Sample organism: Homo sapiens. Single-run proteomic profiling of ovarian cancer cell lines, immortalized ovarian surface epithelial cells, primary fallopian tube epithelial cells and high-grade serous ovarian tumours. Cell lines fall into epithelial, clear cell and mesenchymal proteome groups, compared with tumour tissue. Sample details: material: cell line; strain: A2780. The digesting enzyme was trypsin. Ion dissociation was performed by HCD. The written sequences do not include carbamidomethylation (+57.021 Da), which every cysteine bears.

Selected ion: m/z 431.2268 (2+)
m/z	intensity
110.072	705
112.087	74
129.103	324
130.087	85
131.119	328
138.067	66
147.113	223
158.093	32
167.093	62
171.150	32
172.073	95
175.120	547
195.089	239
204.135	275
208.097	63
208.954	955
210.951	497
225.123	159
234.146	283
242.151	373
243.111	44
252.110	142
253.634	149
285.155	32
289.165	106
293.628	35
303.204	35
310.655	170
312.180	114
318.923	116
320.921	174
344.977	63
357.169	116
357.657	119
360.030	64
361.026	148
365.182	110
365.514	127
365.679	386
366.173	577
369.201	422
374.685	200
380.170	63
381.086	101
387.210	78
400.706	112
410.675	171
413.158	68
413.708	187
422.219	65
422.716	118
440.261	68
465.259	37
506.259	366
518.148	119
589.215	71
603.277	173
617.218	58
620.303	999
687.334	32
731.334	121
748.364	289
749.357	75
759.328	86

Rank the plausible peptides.
IQNHGHR (prob. 0.99)

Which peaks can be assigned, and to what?
175.120 [y1], 312.180 [y2], 369.201 [y3], 506.259 [y4], 253.634 [y4(2+)], 620.303 [y5], 310.655 [y5(2+)], 748.364 [y6], 374.685 [y6(2+)], 242.151 [b2], 687.334 [b6], 158.093 [y1-17], 603.277 [y5-17], 731.334 [y6-17], 366.173 [y6-17(2+)], 225.123 [b2-17], 422.219 [precursor-18(2+)], 422.716 [precursor-17(2+)], 167.093 [internal HG-28], 195.089 [internal HG], 243.111 [internal QN], 252.110 [internal NH], 380.170 [internal QNH], 110.072 [imm. H], 112.087 [imm. R-17]

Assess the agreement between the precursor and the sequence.
Calculated m/z 431.2255 implies an error of +2.9 ppm.

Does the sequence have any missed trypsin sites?
Count: 0.

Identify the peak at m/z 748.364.
The identity of the m/z 748.364 peak is y6: the last 6 residues (QNHGHR), charge 1+.

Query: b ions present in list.
b2 and b6.